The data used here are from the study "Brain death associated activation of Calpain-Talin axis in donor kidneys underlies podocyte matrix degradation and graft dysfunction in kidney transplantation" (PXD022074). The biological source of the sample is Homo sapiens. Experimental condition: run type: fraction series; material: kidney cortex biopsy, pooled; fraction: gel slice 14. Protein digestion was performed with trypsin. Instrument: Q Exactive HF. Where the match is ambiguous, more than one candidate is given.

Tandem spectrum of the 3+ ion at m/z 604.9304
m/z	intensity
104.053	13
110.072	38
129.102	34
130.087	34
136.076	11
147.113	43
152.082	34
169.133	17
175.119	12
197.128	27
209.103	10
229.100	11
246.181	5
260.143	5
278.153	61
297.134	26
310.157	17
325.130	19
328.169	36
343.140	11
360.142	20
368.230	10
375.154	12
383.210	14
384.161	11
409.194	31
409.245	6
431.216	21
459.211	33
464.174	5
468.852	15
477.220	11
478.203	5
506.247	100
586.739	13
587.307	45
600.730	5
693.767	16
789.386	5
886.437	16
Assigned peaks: 147.113 y1; 110.072 imm H; 152.082 a1; 130.087 y1-NH3; 129.102 y1-H2O; 325.130 b2-H2O; 693.767 b12-H2O²⁺; 886.437 y8; 375.154 b6-H2O²⁺; 384.161 b6²⁺; 343.140 b2; 136.076 imm Y; 409.245 y3; 246.181 y2; 464.174 b7²⁺; 600.730 b10-H2O²⁺; 478.203 int(PGHAD); 789.386 y7
Proposed peptide: (+42.01)-HYAHTDC(+57.02)PGHADYVK (prob. 0.75)
Neutral mass: 1811.769 Da